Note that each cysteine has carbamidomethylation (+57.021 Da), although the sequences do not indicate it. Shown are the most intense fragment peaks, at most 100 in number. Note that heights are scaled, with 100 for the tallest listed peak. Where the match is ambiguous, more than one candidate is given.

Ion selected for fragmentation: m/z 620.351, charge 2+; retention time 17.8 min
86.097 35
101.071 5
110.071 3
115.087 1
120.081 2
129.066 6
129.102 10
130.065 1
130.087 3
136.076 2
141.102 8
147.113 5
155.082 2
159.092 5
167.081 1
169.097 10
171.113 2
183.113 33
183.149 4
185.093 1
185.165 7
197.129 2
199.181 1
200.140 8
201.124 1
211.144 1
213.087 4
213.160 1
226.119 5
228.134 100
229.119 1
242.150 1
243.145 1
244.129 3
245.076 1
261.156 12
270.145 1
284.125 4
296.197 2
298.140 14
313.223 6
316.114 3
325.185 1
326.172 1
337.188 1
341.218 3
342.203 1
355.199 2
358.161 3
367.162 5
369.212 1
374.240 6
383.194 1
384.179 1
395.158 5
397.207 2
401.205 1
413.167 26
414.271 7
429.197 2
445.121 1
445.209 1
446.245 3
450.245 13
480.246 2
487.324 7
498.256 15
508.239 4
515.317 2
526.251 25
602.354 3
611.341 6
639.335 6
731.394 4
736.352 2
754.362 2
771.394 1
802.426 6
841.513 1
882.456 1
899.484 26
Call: GAVIPAEDLINK (99%)
Mods: none | Formula: C55H94N14O18 | Explained intensity: 74%
Assignments: 147.113: y1, 261.156: y2, 374.240: y3, 487.324: y4, 602.354: y5, 731.394: y6, 802.426: y7, 899.484: y8, 450.245: y8²⁺, 129.066: b2, 228.134: b3, 341.218: b4, 129.102: y1-H2O, 130.087: y1-NH3, 243.145: y2-H2O, 244.129: y2-NH3, 882.456: y8-NH3, 101.071: a2, 200.140: a3, 313.223: a4, 611.341: precursor-H2O²⁺, 141.102: int(PA-CO), 169.097: int(PA), 171.113: int(AV), 183.149: int(IP-CO), 185.165: int(VI-CO), 201.124: int(DL-CO), 211.144: int(IP), 213.160: int(VI), 229.119: int(DL), 245.076: int(ED), 298.140: int(PAE), 316.114: int(AED), 342.203: int(DLI), 358.161: int(EDL), 413.167: int(PAED), 429.197: int(AEDL), 526.251: int(PAEDL), 639.335: int(PAEDLI), 86.097: Imm-L/I

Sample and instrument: Digested with trypsin. The instrument was Q Exactive, and the fragmentation method was HCD.